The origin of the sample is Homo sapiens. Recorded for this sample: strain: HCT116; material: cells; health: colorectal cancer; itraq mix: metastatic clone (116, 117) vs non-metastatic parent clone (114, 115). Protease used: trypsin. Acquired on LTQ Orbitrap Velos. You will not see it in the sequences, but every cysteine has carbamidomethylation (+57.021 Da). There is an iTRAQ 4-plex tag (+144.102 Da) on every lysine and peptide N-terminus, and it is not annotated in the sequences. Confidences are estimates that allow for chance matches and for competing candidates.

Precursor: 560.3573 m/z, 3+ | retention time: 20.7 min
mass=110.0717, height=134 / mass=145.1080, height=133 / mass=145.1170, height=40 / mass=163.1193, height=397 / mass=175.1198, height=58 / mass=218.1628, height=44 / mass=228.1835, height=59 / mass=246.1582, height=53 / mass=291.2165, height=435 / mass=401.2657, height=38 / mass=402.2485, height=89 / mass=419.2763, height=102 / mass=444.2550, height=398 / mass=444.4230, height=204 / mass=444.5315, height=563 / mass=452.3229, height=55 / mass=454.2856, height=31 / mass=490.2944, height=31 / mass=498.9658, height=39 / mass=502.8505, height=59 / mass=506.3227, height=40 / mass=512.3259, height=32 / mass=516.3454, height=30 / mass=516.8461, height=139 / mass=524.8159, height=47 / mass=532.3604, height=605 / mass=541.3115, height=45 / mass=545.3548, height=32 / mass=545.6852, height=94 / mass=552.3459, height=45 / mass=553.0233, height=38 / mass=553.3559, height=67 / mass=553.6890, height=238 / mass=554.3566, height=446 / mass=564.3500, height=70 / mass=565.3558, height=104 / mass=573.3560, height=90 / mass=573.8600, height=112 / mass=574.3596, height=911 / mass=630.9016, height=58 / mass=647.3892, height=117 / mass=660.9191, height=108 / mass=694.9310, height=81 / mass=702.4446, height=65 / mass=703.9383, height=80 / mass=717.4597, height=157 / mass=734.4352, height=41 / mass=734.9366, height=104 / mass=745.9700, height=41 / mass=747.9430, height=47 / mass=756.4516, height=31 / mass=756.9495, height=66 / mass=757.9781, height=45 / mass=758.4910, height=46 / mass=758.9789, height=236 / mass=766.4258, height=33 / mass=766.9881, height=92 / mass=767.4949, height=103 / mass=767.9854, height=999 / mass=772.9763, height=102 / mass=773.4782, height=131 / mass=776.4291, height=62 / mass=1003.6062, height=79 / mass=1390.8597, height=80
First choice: TLKKEDIQK (99%)
Modified residues: only the fixed ones; Chemical formula: C64[13C]12H135N17[15N]4O20; Bond coverage: 8 of 8; Species: Homo sapiens; Measured neutral mass: 1678.050 Da; Order not shown by the fragments: none
Peaks accounted for:
ion	m/z
a(1)	218.1628
b(1)	246.1582
y(1)	291.2165
y(2)-H2O	401.2657
y(2)-NH3	402.2485
y(2)	419.2763
b(4)++	452.3229
b(5)++	516.8461
y(6)++	524.8159
y(3)	532.3604
prec-H2O+++	554.3566
b(6)-H2O++	565.3558
b(6)++	574.3596
b(7)++	630.9016
y(4)	647.3892
y(7)++	660.9191
b(8)++	694.9310
y(8)++	717.4597
y(5)	776.4291